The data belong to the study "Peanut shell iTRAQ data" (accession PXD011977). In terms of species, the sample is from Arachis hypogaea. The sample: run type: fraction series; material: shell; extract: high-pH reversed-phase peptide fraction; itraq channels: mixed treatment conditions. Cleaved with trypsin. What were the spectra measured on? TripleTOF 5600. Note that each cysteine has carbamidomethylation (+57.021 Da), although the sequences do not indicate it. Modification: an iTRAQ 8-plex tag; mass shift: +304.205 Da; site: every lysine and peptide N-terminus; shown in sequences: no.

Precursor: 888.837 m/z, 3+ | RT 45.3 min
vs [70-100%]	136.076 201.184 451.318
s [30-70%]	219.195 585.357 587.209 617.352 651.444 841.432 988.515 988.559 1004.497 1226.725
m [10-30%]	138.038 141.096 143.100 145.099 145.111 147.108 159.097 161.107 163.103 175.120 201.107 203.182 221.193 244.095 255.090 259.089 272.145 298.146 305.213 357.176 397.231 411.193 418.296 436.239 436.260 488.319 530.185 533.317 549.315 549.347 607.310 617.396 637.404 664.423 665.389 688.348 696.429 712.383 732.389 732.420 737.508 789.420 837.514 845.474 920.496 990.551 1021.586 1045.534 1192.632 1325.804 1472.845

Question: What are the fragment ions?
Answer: 175.120 y1; 488.319 y4; 617.352 y5; 732.389 y6; 845.474 y7; 1045.534 y9; 1192.632 y10; 841.432 y15 2+; 737.508 b1; 585.357 b5 2+; 1226.725 b6; 1325.804 b7; 1472.845 b8; 305.213 tag ion

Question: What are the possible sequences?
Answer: KFVADGVFFAELN(+0.98)EVLTR
Confidence in the match: 98%

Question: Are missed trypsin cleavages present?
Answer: The chain stayed uncut after K1, which makes 1.

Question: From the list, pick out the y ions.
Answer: y1, y4, y5, y6, y7, y9, y10 and y15.

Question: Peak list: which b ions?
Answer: b1, b5, b6, b7 and b8.

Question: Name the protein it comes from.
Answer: 40S ribosomal protein S3 (Ahy_A01g001693, A0A0A6ZDX8), residues 11 to 28; the same sequence is also encoded elsewhere (other genes: 2).